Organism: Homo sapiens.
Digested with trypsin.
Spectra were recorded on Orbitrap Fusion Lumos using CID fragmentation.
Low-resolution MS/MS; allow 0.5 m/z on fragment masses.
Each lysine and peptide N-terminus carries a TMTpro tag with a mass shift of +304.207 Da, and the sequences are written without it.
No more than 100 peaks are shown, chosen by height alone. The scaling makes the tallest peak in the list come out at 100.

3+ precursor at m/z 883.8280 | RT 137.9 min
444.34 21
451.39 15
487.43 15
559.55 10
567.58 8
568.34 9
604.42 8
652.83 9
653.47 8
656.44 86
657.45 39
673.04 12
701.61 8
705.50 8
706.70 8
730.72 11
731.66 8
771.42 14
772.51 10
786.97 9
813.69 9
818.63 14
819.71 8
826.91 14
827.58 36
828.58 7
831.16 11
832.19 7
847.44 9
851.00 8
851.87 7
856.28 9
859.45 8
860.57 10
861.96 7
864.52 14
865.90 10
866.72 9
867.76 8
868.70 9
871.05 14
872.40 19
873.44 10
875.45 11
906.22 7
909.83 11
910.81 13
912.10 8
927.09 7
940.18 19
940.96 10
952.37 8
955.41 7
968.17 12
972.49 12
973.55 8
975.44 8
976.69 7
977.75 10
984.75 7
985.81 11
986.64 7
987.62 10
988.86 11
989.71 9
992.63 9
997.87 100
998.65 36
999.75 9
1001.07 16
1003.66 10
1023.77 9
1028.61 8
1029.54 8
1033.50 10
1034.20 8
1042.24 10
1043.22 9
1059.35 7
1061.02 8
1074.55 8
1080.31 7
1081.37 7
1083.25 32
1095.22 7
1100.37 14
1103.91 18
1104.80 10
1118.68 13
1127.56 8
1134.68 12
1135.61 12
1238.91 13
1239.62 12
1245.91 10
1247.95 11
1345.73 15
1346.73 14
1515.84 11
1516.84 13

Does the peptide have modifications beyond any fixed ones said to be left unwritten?
No, none.

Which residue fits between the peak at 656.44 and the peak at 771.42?
The gap is 114.98, which matches aspartate (D), residue mass 115.03.

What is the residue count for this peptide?
21 amino acid residues.

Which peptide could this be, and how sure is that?
1) WITLGNQLDGIHLLDPDVVAR (99%)

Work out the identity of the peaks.
  444.34 y4
  604.42 b2
  652.83 y12(2+)
  656.44 y6
  657.45 y6 13C
  701.61 y13-H2O(2+)
  705.50 b3
  771.42 y7
  826.91 b12(2+)
  831.16 y15(2+)
  940.18 b14(2+)
  997.87 b15(2+)
  1023.77 y19(2+)
  1080.31 y20(2+)
  1103.91 b17(2+)
  1134.68 y10
  1345.73 b9
  1346.73 b9 13C
  1515.84 b11 or y14-NH3

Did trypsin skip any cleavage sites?
No.